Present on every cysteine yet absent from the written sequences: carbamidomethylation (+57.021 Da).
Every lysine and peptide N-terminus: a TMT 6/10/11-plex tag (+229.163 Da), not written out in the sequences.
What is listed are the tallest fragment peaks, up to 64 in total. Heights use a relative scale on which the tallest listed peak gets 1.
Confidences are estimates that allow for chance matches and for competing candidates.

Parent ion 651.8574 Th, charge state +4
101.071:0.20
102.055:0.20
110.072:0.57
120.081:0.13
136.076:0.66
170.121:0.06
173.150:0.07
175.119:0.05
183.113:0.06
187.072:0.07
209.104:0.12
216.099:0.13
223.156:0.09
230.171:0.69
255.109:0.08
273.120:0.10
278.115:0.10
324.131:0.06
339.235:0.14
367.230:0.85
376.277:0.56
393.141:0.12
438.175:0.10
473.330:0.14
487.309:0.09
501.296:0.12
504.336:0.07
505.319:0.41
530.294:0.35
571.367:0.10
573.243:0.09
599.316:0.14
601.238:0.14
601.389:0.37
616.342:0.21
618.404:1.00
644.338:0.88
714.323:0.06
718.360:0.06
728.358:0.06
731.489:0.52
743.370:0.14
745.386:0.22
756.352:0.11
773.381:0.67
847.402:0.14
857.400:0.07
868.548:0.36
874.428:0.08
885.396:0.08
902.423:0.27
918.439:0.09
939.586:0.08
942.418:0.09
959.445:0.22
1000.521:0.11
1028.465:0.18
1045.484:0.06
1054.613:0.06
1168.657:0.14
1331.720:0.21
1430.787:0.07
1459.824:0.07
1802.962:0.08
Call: TENSGEALAKVEDSNPQK
ID confidence: 90%
Modifications: only the fixed ones; Precursor error: -0.2 ppm; Explained intensity: 19%; Bonds covered: 8 of 17; From protein: Thymocyte nuclear protein 1 (THYN1, Q9P016); Location: 25-42; Measured neutral mass: 2603.400 Da; Order not fixed by the main ion series: T1-G5, L8-K10, V11-D13, S14-N15
Fragment matches:
376.28: y1
504.34: y2
601.39: y3
718.36: b5
847.40: b6
918.44: b7
1459.82: b10
1802.96: b13
487.31: y2-NH3
101.07: imm. Q
102.06: imm. E
230.17: tag ion

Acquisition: The sample comes from Homo sapiens. Sample conditions: strain: iPSC line with NKX2-1 GFP and SFTPC tdTomato reporters; material: iPSC-derived alveolar epithelial type 2 cells; genotype: doxycycline-inducible KRAS G12D in AAVS1; extract: whole proteome; tmt mix: doxycycline vs vehicle. Enzyme: trypsin. The peptides were measured on Q Exactive HF-X. Peaks come from MaxQuant's processed lists, in which most multiply charged fragments are given as 1+.